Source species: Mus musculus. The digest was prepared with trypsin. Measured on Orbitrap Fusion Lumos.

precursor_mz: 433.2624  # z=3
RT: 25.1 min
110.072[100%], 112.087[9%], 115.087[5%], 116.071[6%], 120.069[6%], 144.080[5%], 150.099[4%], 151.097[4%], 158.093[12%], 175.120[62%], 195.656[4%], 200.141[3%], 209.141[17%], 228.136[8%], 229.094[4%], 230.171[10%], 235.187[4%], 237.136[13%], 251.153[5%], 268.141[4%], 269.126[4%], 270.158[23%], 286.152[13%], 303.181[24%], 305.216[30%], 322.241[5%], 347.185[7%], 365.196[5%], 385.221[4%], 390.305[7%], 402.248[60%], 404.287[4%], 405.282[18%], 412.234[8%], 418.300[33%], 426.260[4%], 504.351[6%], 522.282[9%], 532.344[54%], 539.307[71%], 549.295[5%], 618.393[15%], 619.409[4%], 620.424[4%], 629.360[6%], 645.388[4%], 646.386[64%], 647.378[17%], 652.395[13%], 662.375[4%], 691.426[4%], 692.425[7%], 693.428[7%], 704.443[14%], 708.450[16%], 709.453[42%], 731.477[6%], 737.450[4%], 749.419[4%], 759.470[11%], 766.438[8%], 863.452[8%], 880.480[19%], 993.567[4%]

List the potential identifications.
* [+304.2071]-LNNLHVQR, probability 99%

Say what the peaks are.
{"175.120": "y1+", "303.181": "y2+", "402.248": "y3+", "539.307": "y4+", "270.158": "y4++", "652.395": "y5+", "766.438": "y6+", "880.480": "y7+", "418.300": "b1+", "532.344": "b2+", "646.386": "b3+", "759.470": "b4+", "158.093": "y1-NH3+", "286.152": "y2-NH3+", "385.221": "y3-NH3+", "522.282": "y4-NH3+", "863.452": "y7-NH3+", "629.360": "b3-NH3+", "390.305": "a1+", "504.351": "a2+", "618.393": "a3+", "731.477": "a4+", "200.141": "int NL-CO", "209.141": "int HV-CO", "228.136": "int NL", "229.094": "int NN", "237.136": "int HV", "251.153": "int LH", "365.196": "int NLH", "110.072": "immonium H", "112.087": "immonium R-NH3", "305.216": "intact tag"}

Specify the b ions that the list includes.
b1, b2, b3 and b4.

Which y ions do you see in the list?
y1, y2, y3, y4, y5, y6 and y7.

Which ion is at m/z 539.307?
Identity of m/z 539.307: y4+ - the last 4 residues (HVQR), charge 1+.

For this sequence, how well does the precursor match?
The m/z should be 433.2602 in theory, so the error is +5.1 ppm.